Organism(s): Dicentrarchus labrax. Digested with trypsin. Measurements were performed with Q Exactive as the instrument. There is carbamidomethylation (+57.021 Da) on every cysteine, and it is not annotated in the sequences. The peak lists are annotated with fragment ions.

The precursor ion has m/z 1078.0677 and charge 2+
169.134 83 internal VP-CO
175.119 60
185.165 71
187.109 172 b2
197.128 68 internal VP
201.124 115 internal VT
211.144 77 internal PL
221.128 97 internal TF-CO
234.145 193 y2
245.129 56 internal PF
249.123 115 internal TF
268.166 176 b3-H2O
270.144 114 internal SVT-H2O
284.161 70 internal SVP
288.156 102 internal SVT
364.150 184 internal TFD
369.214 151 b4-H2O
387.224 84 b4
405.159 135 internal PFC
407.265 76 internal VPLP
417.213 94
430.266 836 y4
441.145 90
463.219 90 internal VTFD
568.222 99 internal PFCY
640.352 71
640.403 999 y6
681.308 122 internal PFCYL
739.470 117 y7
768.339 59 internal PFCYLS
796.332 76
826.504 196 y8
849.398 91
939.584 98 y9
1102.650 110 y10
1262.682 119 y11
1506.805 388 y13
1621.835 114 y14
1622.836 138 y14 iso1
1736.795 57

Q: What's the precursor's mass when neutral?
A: Taking the proton mass 1.00728 off the m/z and then multiplying by 2 gives 2154.121 Da.

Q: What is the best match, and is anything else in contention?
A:
* VSVTFDPFCYLSVPLPVSK | 0.90

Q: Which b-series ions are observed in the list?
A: b2 and b4.